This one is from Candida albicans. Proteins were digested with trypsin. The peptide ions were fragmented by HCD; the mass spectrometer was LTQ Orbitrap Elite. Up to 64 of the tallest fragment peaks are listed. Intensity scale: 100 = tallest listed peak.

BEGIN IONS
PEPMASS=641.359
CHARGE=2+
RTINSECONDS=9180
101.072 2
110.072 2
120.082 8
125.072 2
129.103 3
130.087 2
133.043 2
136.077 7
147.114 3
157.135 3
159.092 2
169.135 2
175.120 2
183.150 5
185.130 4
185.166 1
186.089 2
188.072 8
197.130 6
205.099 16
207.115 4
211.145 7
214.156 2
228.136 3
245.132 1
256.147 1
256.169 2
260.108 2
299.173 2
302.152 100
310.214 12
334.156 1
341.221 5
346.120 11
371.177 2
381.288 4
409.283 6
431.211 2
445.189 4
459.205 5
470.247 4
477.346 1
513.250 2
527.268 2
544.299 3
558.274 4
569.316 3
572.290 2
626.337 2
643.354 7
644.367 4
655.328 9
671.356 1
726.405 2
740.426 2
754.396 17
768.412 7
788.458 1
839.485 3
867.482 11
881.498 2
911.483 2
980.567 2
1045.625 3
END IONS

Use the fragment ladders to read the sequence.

Precursor at m/z 641.359 and 2+, hence neutral mass 1280.703 Da.

From the N-terminus, the b series, with one proton (1.007) as its origin:
b2 197.130: +196.123 = possibly P + V
b3 310.214: +113.084 = L/I
b4 409.283: +99.069 = V
b5 569.316: +160.033 = C(+57.02)
b6 626.337: +57.021 = G
b7 754.396: +128.059 = Q
b8 867.482: +113.086 = L/I
b9 980.567: +113.085 = L/I
MH+ - H2O - last b ion: 283.13 = possibly P + W

Together the steps give [gap 196.123]LVC(+57.02)GQLL[gap 283.13], with each open stretch written as its mass. Any L could be I.

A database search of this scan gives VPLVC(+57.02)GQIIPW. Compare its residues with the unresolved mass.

196.123 = VP (calculated 196.121)
283.13 = PW (calculated 283.132)
Calculated mass 1280.695 Da; observed 1280.703 Da.

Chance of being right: 99%
Peaks accounted for:
101.07 → imm(Q)
133.04 → imm(C(cam))
159.09 → imm(W)
169.14 → a2
183.15 → int(PL-CO)
186.09 → int(GQ)
197.13 → b2
205.10 → y1
211.15 → int(PL)
260.11 → int(VC(+57.02))
299.17 → int(GQI)
302.15 → y2
310.21 → b3
346.12 → int(C(+57.02)GQ)
381.29 → a4
409.28 → b4
445.19 → int(VC(+57.02)GQ)
459.21 → int(C(+57.02)GQI)
470.25 → int(PLVC(+57.02))
527.27 → int(PLVC(+57.02)G)
569.32 → b5
626.34 → b6
655.33 → int(PLVC(+57.02)GQ)
726.41 → a7
754.40 → b7
839.49 → a8
867.48 → b8
980.57 → b9